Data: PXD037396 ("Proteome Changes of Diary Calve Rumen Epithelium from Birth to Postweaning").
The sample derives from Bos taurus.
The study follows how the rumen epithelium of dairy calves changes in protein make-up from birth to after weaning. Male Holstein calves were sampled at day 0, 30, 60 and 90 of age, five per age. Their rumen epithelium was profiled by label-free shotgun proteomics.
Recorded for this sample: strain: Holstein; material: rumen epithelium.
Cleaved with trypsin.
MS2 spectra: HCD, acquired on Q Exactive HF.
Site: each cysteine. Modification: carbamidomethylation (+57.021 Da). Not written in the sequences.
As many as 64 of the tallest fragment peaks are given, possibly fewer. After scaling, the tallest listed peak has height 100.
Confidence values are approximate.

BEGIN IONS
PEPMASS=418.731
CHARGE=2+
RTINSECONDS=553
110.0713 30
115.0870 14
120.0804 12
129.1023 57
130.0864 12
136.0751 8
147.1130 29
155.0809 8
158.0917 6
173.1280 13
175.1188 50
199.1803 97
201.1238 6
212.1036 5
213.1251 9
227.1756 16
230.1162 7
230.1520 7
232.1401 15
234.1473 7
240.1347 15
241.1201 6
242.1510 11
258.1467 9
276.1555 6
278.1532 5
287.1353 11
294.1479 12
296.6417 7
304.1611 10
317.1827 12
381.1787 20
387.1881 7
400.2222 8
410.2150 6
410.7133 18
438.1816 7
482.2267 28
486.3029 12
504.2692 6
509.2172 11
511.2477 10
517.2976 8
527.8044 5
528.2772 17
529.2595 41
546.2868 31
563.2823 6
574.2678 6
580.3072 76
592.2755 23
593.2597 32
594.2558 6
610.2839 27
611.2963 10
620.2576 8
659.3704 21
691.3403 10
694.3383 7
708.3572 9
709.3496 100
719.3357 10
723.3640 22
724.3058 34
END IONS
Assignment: LLQTSM(+15.99)K (confidence 0.99)
Modifications: oxidation on M6; Explained intensity: 39%; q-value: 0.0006; Neutral mass: 835.447 Da; Residues whose order the peaks leave open: none
Peaks accounted for: 147.1130 = y1, 294.1479 = y2, 381.1787 = y3, 482.2267 = y4, 610.2839 = y5, 723.3640 = y6, 227.1756 = b2, 129.1023 = y1-18, 130.0864 = y1-17, 317.1827 = y3-64, 546.2868 = y5-64, 592.2755 = y5-18, 593.2597 = y5-17, 296.6417 = y5-18^2, 659.3704 = y6-64, 199.1803 = a2, 410.2150 = p-17^2